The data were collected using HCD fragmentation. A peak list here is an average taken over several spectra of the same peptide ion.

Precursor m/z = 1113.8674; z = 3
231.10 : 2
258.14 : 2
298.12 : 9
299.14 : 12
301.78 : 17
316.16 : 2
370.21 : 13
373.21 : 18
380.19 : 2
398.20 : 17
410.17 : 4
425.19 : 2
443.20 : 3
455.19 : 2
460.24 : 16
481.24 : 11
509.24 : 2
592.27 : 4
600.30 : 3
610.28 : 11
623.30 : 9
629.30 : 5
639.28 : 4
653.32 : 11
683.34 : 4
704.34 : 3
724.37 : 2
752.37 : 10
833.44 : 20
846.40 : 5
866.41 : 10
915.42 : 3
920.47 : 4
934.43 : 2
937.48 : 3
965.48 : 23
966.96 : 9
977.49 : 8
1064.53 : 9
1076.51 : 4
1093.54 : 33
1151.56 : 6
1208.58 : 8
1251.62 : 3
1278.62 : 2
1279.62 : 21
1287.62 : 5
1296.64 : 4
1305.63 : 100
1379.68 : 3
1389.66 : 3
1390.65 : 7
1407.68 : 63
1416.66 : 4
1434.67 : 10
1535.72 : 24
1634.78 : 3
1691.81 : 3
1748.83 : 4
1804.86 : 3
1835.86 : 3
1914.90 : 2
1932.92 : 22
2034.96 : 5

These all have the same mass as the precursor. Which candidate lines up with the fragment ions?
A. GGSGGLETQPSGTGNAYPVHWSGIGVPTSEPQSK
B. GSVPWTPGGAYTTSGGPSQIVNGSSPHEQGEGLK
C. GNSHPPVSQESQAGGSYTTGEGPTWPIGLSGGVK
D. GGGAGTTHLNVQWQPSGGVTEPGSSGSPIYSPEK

D - GGGAGTTHLNVQWQPSGGVTEPGSSGSPIYSPEK. b and y ions matched: 2 for A, 2 for B, 1 for C and 29 for D.

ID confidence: 0.99
Marked peaks: 1305.63 (y13) | 1407.68 (b14) | 1093.54 (b12) | 1535.72 (y15) | 965.48 (b11) | 1932.92 (y20) | 1279.62 (b13) | 833.44 (y7) | 373.21 (y3) | 398.20 (internal PSGGV) | 460.24 (y4) | 299.14 (internal PSGG) | 653.32 (y13^2) | 1434.67 (y14) | 752.37 (b9) | 866.41 (b10) | 623.30 (y5) | 966.96 (y20^2) | 1064.53 (y10) | 977.49 (y9) | 1208.58 (y12) | 1390.65 (b14-NH3) | 1151.56 (y11) | 2034.96 (b21) | 1287.62 (y13-H2O) | 639.28 (b8) | 1748.83 (y18) | 920.47 (y8) | 1076.51 (b12-NH3) | 1416.66 (y14-H2O) | 1804.86 (b19) | 1251.62 (a13) | 1691.81 (y17) | 1379.68 (a14) | 704.34 (b14^2) | 937.48 (a11) | 1389.66 (b14-H2O) | 443.20 (internal QWQ) | 1835.86 (y19) | 1634.78 (y16) | 1914.90 (y20-H2O) | 425.19 (b10-NH3^2) | 724.37 (a9) | 231.10 (internal TE) | 258.14 (y2-H2O)